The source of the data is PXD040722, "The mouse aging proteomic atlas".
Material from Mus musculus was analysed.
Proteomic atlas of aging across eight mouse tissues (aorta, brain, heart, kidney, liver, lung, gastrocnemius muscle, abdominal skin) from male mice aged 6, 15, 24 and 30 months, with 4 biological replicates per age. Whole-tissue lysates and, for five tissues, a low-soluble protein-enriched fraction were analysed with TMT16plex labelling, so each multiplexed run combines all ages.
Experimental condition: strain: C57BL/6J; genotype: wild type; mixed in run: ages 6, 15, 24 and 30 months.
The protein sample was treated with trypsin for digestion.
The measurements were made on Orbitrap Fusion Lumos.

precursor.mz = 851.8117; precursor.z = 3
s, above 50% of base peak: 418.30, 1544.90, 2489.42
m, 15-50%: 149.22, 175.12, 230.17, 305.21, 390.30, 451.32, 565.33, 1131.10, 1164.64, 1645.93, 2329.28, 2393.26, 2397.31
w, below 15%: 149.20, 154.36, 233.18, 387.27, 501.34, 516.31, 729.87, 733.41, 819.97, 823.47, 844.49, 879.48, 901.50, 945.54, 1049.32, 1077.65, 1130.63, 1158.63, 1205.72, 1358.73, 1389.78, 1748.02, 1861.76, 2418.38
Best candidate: [TMTpro]-LM[Oxidation]NQTTPEIQK[TMTpro]EEVIR [very strong]
Modifications: a TMTpro tag on the N-terminus, oxidation on M2 and a TMTpro tag on K11; Calculated monoisotopic mass: 2552.4129 Da; Precursor mass error: +0.1 ppm; Intensity explained: 42%; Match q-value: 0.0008; Protein match: Xin actin-binding repeat-containing protein 2 (Xirp2, Q4U4S6); Stretches of unproven order: N3-T5, P7-I9, K11-E12, V14-I15
Fragment matches: 175.12 y1; 305.21 cleaved tag; 387.27 y3; 390.30 a1; 418.30 b1; 501.34 b2-CH4SO; 516.31 y4; 565.33 b2; 823.47 y11(2+); 945.54 b6-CH4SO; 1077.65 y6; 1205.72 y7; 1544.90 y10; 1645.93 y11